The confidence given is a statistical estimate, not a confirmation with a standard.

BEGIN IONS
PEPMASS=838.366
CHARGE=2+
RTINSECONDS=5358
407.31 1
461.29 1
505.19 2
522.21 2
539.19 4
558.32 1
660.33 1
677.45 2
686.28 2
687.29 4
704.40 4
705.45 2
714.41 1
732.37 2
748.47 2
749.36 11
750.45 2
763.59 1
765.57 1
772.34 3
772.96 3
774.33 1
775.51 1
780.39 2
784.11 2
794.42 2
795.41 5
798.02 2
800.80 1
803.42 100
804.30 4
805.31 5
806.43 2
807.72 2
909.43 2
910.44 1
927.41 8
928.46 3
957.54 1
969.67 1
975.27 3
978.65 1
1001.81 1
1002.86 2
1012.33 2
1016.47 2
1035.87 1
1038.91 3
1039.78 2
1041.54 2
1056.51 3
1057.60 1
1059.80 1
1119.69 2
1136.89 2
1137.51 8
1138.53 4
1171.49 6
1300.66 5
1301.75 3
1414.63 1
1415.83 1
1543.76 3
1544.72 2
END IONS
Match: YGANVDGYSPIYNEN, confident
Molecular formula: C74H102N18O27
Explained intensity: 26%
Source protein: Photosystem II 10 kDa polypeptide, chloroplastic (PSBR, P27202)
Precursor neutral mass: 1674.717 Da
Cleavage: one end was not made by the enzyme
Order not fixed by the main ion series: Y1-V5, G7-S9, P10-I11
Annotated peaks: y6+ 749.36, b9+ 927.41, b11+ 1137.51, y10+ 1171.49, b12+ 1300.66, b11+ 13C 1138.53, y4+ 539.19, b14+ 1543.76, b12+ 13C 1301.75, b9+ 13C 928.46, y9+ 1056.51, y4-NH3+ 522.21, y6+ 13C 750.45, b14+ 13C 1544.72, b13+ 1414.63, y9+ 13C 1057.60, b13+ 13C 1415.83

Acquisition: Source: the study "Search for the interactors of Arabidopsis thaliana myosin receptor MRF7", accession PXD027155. Source species: Arabidopsis thaliana. Digestion: trypsin. The measurements used LTQ Orbitrap Velos as the mass spectrometer and CID for fragmentation. Low-resolution MS/MS; allow 0.5 m/z on fragment masses.